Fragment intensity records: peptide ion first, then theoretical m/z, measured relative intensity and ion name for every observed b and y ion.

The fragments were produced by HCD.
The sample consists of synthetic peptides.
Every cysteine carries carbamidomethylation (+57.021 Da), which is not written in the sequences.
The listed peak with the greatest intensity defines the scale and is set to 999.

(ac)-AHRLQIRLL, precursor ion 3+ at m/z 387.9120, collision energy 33
755.514 [200] <y6>
648.358 [60] <b5>
642.430 [180] <y5>
524.841 [999] <y8++>
520.299 [50] <b4>
514.371 [240] <y4>
459.275 [50] <b7++>
456.311 [659] <y7++>
407.215 [90] <b3>
401.287 [180] <y3>
381.224 [60] <b6++>
324.682 [70] <b5++>
260.653 [20] <b4++>
251.114 [90] <b2>
245.186 [60] <y2>
204.111 [160] <b3++>
132.102 [70] <y1>

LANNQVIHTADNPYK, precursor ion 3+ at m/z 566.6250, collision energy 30
1157.595 [170] <y10>
1058.526 [340] <y9>
945.442 [450] <y8>
808.384 [350] <y7>
792.892 [909] <y14++>
776.381 [20] <b14++>
757.373 [999] <y13++>
707.336 [130] <y6>
700.352 [280] <y12++>
646.323 [20] <b12++>
643.330 [90] <y11++>
640.341 [20] <b6>
636.299 [70] <y5>
589.302 [10] <b11++>
579.301 [120] <y10++>
541.273 [20] <b5>
529.767 [140] <y9++>
521.272 [310] <y4>
473.225 [170] <y8++>
407.229 [210] <y3>
310.176 [60] <y2>
299.171 [40] <b3>
185.128 [470] <b2>
147.113 [130] <y1>

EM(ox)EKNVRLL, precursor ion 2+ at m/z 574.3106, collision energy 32
871.536 [749] <y7>
747.334 [20] <b6>
742.493 [549] <y6>
614.398 [999] <y5>
509.789 [260] <y8++>
508.763 [190] <b8++>
500.355 [370] <y4>
452.221 [140] <b7++>
436.272 [80] <y7++>
406.128 [30] <b3>
401.287 [280] <y3>
371.750 [160] <y6++>
277.085 [160] <b2>
245.186 [70] <y2>
132.102 [20] <y1>

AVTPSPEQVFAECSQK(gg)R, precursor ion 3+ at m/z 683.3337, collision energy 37
1679.781 [40] <y13>
1592.749 [80] <y12>
1495.696 [60] <y11>
1366.653 [130] <y10>
1238.595 [300] <y9>
1139.526 [999] <y8>
992.458 [719] <y7>
939.444 [30] <y15++>
921.421 [509] <y6>
888.920 [20] <y14++>
796.878 [70] <y12++>
792.378 [629] <y5>
632.347 [360] <y4>
570.267 [20] <y8++>
545.315 [130] <y3>
417.257 [90] <y2>
396.693 [30] <y5++>
273.161 [20] <y3++>
272.160 [150] <b3>
175.119 [200] <y1>
171.113 [649] <b2>